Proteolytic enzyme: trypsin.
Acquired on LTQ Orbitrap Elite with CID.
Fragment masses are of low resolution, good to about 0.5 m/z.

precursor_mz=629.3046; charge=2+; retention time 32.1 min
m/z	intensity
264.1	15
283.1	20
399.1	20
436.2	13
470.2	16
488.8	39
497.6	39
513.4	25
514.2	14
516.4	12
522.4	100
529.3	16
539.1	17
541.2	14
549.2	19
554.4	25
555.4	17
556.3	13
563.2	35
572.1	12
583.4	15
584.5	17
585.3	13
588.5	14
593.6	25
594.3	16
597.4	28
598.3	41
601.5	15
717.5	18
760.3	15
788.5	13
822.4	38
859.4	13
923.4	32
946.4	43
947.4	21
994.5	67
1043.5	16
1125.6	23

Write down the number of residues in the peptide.
Residues: 11.

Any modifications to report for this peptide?
No modifications to list.

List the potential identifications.
MVVQHNLTAMN
Match probability: 99%

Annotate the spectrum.
264.1: y2+
436.2: y4+
549.2: y5+
563.2: b10++
822.4: b7+
923.4: b8+
994.5: b9+
1125.6: b10+

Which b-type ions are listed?
b7, b8, b9 and b10.